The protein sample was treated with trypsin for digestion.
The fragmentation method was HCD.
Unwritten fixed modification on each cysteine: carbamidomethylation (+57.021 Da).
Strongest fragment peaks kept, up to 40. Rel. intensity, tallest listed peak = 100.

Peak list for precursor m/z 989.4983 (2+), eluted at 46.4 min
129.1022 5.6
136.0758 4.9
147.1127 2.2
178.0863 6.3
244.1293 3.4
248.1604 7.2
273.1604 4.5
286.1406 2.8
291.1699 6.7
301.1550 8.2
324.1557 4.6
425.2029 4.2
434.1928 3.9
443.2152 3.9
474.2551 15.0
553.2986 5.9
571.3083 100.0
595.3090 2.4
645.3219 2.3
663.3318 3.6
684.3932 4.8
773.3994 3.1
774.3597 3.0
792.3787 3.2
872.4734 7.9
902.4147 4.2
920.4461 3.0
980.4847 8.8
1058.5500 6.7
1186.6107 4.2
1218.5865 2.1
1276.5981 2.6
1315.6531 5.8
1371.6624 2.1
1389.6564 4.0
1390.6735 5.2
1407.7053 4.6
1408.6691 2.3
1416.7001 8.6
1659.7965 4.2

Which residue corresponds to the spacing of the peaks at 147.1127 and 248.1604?
Gap of 101.0477 observed, consistent with residue mass 101.0477 for threonine (T).

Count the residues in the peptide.
Residues: 16.

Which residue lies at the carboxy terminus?
Lysine, symbol K.

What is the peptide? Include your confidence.
(ac)-YLDKTEQWSTLPPETK
Reliability: 0.90

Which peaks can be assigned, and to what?
y1-18 = 129.1022, imm Y = 136.0758, y1 = 147.1127, a1 = 178.0863, internal DK = 244.1293, y2 = 248.1604, a2 = 291.1699, b2-18 = 301.1550, internal PPE = 324.1557, internal PPET = 425.2029, b3 = 434.1928, y4 = 474.2551, y5-18 = 553.2986, y5 = 571.3083, b5-18 = 645.3219, b5 = 663.3318, y6 = 684.3932, b6-18 = 774.3597, b6 = 792.3787, y8 = 872.4734, prec-18^2 = 980.4847, y9 = 1058.5500, y10 = 1186.6107, y11 = 1315.6531, b11-18 = 1389.6564, y12 = 1416.7001

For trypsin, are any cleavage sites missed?
1, namely after K4.

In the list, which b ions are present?
b3, b5 and b6.

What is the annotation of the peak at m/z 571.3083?
The ion y5 accounts for m/z 571.3083: the last 5 residues (PPETK), charge 1+.